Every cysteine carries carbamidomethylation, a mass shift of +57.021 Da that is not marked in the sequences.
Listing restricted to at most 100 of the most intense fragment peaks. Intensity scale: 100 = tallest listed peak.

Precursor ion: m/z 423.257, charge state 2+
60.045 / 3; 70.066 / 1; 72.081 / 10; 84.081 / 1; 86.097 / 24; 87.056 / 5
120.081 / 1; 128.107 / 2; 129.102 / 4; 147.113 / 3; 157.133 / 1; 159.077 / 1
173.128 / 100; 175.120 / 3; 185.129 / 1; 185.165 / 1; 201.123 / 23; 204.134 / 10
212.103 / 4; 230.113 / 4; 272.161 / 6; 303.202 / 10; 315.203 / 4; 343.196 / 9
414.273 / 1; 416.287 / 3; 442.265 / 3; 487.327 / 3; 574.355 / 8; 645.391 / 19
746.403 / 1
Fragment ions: 147.113 = y(1) +K, 204.134 = y(2) +G, 303.202 = y(3) +V, 416.287 = y(4) +L, 487.327 = y(5) +A, 574.355 = y(6) +S, 645.391 = y(7) +A, 201.123 = b(2) +SL, 272.161 = b(3) +A, 129.102 = y(1)-H2O, 60.045 = a(1), 173.128 = a(2), 157.133 = LA-CO internal, 159.077 = AS internal, 185.129 = LA internal, 212.103 = ASA-H2O internal, 230.113 = ASA internal, 343.196 = LASA internal, 72.081 = immonium V, 84.081 = immonium K-NH3, 86.097 = immonium L/I
Top candidate: SLASALVGK
ID confidence: firm, 99%
Formula: C37H68N10O12; Bonds covered: 7 of 8; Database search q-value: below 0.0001; Neutral mass: 844.499 Da

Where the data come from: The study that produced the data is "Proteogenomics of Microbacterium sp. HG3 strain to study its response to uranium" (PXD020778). The sample comes from Microbacterium sp. Recorded for this sample: strain: HG3. Proteolysis was carried out with trypsin. Spectrometer: Q Exactive HF.